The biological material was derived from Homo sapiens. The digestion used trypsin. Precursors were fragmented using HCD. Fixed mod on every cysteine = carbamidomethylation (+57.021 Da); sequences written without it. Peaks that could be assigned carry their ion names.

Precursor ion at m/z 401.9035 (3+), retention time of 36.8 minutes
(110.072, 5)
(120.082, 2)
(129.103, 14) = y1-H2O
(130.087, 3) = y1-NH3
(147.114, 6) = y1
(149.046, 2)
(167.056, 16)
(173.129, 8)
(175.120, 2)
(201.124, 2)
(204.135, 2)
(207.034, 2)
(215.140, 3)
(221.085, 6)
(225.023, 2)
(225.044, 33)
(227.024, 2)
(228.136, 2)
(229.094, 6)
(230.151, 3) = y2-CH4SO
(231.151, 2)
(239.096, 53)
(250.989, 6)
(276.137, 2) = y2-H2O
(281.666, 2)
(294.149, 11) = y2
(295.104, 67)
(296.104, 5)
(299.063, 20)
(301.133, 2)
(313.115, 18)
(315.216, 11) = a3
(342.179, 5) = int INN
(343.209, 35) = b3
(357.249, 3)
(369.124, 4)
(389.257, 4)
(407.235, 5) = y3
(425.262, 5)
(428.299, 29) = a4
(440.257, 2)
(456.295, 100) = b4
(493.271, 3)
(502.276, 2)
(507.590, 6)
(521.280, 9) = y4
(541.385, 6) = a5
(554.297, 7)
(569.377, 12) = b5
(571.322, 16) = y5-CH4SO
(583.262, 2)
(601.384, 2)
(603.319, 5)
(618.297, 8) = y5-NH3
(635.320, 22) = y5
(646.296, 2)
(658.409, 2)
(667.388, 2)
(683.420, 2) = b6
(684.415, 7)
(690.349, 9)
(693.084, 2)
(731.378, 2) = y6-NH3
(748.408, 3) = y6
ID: RSVLINNLM(ox)K (0.99)
PTMs: oxidation on M9
Intensity explained: 47%
Bonds covered: 7 of 9
Source protein: SERTA domain-containing protein 4 (SERTAD4, Q9NUC0)
Position in protein: 128-137
Observed mass: 1202.689 Da